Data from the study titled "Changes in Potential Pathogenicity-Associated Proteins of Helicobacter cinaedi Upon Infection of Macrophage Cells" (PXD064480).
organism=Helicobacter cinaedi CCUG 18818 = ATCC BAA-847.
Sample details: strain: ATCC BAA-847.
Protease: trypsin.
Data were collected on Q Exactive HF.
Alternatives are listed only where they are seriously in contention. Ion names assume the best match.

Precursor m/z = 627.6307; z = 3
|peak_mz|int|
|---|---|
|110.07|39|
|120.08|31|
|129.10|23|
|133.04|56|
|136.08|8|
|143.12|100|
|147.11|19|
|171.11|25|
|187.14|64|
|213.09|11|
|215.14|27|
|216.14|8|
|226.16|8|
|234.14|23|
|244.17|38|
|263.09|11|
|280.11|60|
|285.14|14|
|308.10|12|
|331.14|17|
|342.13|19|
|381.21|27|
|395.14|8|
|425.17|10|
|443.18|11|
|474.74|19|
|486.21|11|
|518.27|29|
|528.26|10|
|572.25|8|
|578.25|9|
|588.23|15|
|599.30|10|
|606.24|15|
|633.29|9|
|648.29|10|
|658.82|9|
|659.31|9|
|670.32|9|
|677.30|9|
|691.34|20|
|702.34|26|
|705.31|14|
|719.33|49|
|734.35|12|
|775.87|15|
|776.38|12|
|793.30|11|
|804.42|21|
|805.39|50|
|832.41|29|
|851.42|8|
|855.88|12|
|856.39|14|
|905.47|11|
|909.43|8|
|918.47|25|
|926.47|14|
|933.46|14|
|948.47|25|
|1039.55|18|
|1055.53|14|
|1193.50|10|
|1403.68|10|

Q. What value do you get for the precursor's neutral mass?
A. Taking the proton mass 1.00728 off the m/z and then multiplying by 3 gives 1879.870 Da.

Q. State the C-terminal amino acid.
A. K, lysine.

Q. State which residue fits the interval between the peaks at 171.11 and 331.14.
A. The difference is 160.03, which corresponds to cysteine (C) with carbamidomethylation, residue mass 160.03.

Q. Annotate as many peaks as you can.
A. y1 147.11; y2 234.14; y3 381.21; y4 518.27; y6 734.35; y7 805.39; y8 918.47; y9 1055.53; y9^2 528.26; y12^2 658.82; y13 1403.68; y13^2 702.34; y14^2 775.87; y15^2 855.88; b2 171.11; b3 331.14; y1-H2O 129.10; a2 143.12; internal C(cam)FS 395.14; immonium H 110.07; immonium F 120.08; immonium C(cam) 133.04; y15^2 iso1 856.39

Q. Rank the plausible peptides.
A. AVC(cam)FSGGFHIATDHFSK (99%)

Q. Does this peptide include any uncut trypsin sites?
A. Zero.

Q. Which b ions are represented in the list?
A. b2 and b3.

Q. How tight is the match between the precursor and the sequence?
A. With a calculated m/z of 627.6298, the error comes to +1.4 ppm.

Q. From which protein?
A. Phosphoserine phosphatase (serB, A0AAI8MPJ0), residues 95 to 111.